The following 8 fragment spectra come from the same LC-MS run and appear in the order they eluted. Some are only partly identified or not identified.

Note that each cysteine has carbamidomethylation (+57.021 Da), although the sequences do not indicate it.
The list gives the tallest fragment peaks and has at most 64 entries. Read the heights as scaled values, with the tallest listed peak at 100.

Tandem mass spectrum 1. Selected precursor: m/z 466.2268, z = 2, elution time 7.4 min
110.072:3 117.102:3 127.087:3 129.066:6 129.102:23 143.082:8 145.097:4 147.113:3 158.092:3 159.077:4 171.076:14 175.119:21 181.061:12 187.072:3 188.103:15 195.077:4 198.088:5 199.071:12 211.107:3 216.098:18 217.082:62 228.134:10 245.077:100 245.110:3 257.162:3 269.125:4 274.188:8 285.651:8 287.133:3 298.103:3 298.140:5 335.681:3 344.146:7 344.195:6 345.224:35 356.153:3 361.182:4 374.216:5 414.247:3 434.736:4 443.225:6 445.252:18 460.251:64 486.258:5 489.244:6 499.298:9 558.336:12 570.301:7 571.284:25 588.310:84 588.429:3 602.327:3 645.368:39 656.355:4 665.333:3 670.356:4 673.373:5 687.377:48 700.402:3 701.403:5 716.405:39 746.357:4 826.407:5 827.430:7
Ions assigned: y1-17 at 158.092, N(deam)A-28 internal at 159.077, y1 at 175.119, N(deam)A internal at 187.072, a2 at 217.082, VQ internal at 228.134, b2 at 245.077, y2-17 at 257.162, y2 at 274.188, y6-17^2 at 335.681, b3 at 344.146, y6^2 at 344.195, y3 at 345.224, y4-17 at 443.225, y4 at 460.251, y5-17 at 571.284, y5 at 588.310, y6-17 at 670.356, y6 at 687.377
Suggested sequence: DEVQN(deam)AVR, 0.99
Elemental formula: C37H62N12O16 | Explained intensity: 58% | Order taken from the database: D1-E2

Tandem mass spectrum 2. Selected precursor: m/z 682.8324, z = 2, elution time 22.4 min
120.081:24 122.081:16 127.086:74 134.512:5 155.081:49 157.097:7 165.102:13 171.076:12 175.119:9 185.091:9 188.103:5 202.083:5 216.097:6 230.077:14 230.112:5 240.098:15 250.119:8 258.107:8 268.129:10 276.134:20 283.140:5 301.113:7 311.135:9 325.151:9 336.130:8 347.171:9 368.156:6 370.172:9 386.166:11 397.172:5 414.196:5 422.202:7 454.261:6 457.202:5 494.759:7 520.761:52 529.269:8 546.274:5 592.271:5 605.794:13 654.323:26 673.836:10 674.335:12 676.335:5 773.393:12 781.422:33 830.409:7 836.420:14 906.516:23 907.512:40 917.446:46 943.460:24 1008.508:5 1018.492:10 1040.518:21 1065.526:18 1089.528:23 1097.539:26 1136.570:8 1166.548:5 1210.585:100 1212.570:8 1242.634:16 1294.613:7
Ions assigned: imm. F at 120.081, a2 at 127.086, b2 at 155.081, PS-28 internal at 157.097, P(ox)G internal at 171.076, y1 at 175.119, PS internal at 185.091, b3-18 at 250.119, b3 at 268.129, b4 at 325.151, b5 at 422.202, y10^2 at 520.761, y5-17 at 546.274, b7 at 592.271, y12^2 at 605.794, y13^2 at 654.323, prec-18^2 at 673.836, prec-18^2 iso1 at 674.335, y6 at 676.335, y7 at 773.393, y8 at 830.409, y9 at 943.460, y10 at 1040.518, y11 at 1097.539, y12 at 1210.585
Suggested sequence: GPP(ox)GPP(ox)GPP(ox)GPSFR, 0.70; else none of these, 0.30

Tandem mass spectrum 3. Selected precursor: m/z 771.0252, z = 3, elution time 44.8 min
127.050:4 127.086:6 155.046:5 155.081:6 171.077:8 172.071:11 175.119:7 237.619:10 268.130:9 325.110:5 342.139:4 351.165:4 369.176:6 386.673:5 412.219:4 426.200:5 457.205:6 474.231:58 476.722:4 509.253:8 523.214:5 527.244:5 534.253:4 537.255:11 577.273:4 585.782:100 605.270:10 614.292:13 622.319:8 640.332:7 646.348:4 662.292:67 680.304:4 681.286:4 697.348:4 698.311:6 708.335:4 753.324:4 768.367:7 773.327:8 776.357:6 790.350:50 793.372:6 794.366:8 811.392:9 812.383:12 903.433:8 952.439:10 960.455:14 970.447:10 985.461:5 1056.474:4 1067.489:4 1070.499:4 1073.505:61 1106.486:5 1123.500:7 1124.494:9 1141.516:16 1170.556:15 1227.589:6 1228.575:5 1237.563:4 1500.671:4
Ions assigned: GP-28 internal at 127.086, b2-17 at 155.046, GP internal at 155.081, P(ox)G internal at 171.077, b2 at 172.071, y1 at 175.119, y4^2 at 237.619, P(ox)GP internal at 268.130, b4-17 at 325.110, b4 at 342.139, P(ox)GPT internal at 369.176, y7-18^2 at 386.673, P(ox)GLQ internal at 412.219, P(ox)GPTG internal at 426.200, y4-17 at 457.205, y4 at 474.231, b6-17 at 523.214, P(ox)GPTGT internal at 527.244, y10^2 at 537.255, y11-17^2 at 577.273, y11^2 at 585.782, y5 at 605.270, y12^2 at 614.292, y6 at 662.292, b8-18 at 680.304, b8-17 at 681.286, b8 at 698.311, y7-17 at 773.327, y7 at 790.350, b9-17 at 794.366, b9 at 811.392, y8 at 903.433, y9 at 960.455, y20^2 at 985.461, y10-17 at 1056.474, y22^2 at 1070.499, y10 at 1073.505, b13-18 at 1123.500, b13-17 at 1124.494, b13 at 1141.516, y11 at 1170.556, y15 at 1500.671
Suggested sequence: GNP(ox)GPTGTIGDTGPP(ox)GLQGMP(ox)GER, 0.75; else none of these, 0.25

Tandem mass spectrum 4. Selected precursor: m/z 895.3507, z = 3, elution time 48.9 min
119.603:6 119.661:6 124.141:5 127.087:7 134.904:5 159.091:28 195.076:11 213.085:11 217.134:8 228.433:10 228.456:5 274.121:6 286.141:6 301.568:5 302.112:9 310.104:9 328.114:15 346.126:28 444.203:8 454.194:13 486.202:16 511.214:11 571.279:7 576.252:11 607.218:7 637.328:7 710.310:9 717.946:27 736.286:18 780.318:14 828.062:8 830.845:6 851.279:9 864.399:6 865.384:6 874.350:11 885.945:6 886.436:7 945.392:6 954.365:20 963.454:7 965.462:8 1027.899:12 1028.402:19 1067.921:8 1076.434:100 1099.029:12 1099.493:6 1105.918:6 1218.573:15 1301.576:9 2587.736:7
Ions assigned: imm. W at 159.091, b2-18 at 213.085, DW-28 internal at 274.121, DW internal at 302.112, b3-18 at 328.114, b3 at 346.126, y5 at 576.252, PFCSD internal at 607.218, y6 at 736.286, y13^2 at 830.845, y7 at 864.399, y14^2 at 874.350, y15^2 at 954.365, y16^2 at 1027.899, y16^2 iso1 at 1028.402, y17-17^2 at 1067.921, y17^2 at 1076.434, y10 at 1301.576
Suggested sequence: ETDWPFCSDEDWNHKCPSGCR via the M+1 peak, 0.99
Elemental formula: C112H155N33O39S3 | Explained intensity: 52% | Order taken from the database: E1-D3, D9-D11, W12-H14, P17-R21

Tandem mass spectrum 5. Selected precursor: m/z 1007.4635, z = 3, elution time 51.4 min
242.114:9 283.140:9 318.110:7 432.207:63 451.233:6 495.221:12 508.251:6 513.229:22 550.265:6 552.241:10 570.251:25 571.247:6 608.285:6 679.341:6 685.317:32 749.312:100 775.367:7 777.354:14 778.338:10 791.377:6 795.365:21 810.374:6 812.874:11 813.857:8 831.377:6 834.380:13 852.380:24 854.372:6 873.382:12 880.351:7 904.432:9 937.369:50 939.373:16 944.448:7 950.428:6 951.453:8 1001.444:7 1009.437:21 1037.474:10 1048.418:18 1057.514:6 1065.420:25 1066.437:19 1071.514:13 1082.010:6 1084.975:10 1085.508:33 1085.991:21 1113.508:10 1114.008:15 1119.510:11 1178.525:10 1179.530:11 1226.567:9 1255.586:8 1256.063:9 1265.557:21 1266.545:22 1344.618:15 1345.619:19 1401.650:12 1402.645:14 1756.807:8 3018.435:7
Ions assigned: GPS internal at 242.114, GPQ internal at 283.140, P(ox)GM(ox) internal at 318.110, y4 at 432.207, PAGPQ internal at 451.233, b6-18 at 495.221, PAGPQG internal at 508.251, b6 at 513.229, PQGPP(ox)G internal at 550.265, b7-18 at 552.241, b7 at 570.251, y7-64 at 685.317, y7 at 749.312, b9-18 at 777.354, b9-17 at 778.338, b9 at 795.365, y16^2 at 810.374, b10-18 at 834.380, b10 at 852.380, y9-64 at 873.382, y8 at 880.351, y9 at 937.369, y19^2 at 951.453, prec-18^3 at 1001.444, y10-17 at 1048.418, y10 at 1065.420, y23^2 at 1113.508, y23^2 iso1 at 1114.008, b13 at 1119.510, y11 at 1178.525, y11 iso1 at 1179.530, y12 at 1265.557, b15 at 1344.618, b15 iso1 at 1345.619, b16 at 1401.650, b16 iso1 at 1402.645
Suggested sequence: GETGPAGPQGPP(ox)GPQGPSGLSIQGMP(ox)GM(ox)P(ox)GDK, 0.35; else none of these, 0.65

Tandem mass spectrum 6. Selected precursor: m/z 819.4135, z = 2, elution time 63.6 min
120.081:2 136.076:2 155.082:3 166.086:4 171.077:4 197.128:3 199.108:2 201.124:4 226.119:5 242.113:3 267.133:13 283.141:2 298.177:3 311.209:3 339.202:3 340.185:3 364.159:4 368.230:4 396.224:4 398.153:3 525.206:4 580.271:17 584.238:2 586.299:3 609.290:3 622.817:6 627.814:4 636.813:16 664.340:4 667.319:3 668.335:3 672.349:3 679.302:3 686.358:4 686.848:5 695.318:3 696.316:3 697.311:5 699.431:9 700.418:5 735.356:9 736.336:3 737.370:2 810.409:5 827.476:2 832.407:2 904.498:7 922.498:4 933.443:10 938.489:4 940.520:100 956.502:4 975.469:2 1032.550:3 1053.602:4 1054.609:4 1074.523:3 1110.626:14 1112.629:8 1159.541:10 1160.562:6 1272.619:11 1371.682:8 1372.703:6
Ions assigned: imm. F at 120.081, y1 at 166.086, b2 at 199.108, y2 at 267.133, b3 at 298.177, PEL internal at 340.185, b12^2 at 580.271, PGDPEL internal at 609.290, b13-18^2 at 627.814, b13^2 at 636.813, b7 at 664.340, prec-18^2 at 810.409, b10 at 933.443, b12 at 1159.541, b13 at 1272.619, b14 at 1371.682
Suggested sequence: TPVGTAHPGDPELVTF, 0.99
Elemental formula: C74H112N18O24 | Explained intensity: 28% | Order taken from the database: T1-P2, G4-H7, P8-D10, P11-E12

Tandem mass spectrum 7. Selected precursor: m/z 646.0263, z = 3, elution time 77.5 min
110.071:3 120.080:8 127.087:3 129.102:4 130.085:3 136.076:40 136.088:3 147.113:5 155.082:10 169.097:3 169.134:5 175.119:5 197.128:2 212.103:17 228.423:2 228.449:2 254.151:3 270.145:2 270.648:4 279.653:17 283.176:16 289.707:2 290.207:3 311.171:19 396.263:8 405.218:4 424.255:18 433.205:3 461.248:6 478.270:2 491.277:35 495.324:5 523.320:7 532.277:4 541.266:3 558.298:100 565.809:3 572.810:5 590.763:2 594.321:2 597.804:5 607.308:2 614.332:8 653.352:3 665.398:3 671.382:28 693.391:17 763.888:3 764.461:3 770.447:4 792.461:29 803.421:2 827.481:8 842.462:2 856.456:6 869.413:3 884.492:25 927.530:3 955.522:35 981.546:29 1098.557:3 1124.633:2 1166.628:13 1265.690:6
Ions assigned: PG-28 internal at 127.087, imm. Y at 136.076, PG internal at 155.082, a2 at 169.134, y1 at 175.119, b2 at 197.128, PGG internal at 212.103, b3 at 254.151, P(ox)GV internal at 270.145, y6-18^2 at 270.648, y6^2 at 279.653, PGVG internal at 311.171, PGVGL internal at 424.255, P(ox)GVY internal at 433.205, y5 at 461.248, y11^2 at 491.277, a6 at 495.324, b6 at 523.320, y6-17 at 541.266, y6 at 558.298, y12^2 at 572.810, a8 at 665.398, y7 at 671.382, b8 at 693.391, a9 at 764.461, y8 at 770.447, b9 at 792.461, y9 at 827.481, y10 at 884.492, a10 at 927.530, b10 at 955.522, y11 at 981.546, b13 at 1166.628, b14 at 1265.690
Suggested sequence: VPGVGLP(ox)GVYPGGVLPGTGAR, 0.70; else none of these, 0.30

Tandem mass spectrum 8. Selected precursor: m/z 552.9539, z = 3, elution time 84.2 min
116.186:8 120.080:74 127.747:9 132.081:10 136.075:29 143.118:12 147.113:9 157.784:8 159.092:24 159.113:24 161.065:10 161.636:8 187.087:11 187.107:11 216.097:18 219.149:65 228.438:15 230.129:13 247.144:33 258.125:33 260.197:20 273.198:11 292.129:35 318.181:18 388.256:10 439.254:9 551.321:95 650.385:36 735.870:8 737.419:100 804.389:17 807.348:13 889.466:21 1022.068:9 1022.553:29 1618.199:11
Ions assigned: imm. F at 120.080, imm. Y at 136.075, y1 at 147.113, imm. W at 159.092, SV-28 internal at 159.113, SV internal at 187.107, a2 at 219.149, AW-28 internal at 230.129, b2 at 247.144, AW internal at 258.125, y2 at 260.197, YQ internal at 292.129, b3 at 318.181, y3 at 388.256, y4 at 551.321, y5 at 650.385, y6 at 737.419, b7 at 807.348, y9 at 1022.553
Suggested sequence: FVAWMN(deam)GLSVYQIK, 0.90
Elemental formula: C79H117N17O20S | Explained intensity: 77% | Order taken from the database: F1-V2, W4-M5, N6-G7

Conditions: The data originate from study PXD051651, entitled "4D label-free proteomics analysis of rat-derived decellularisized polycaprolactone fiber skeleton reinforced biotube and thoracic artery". The material is from Rattus norvegicus. Experimental condition: material: decellularized polycaprolactone fiber reinforced biotube. enzyme=trypsin. Instrument: Orbitrap Fusion; fragmentation: HCD.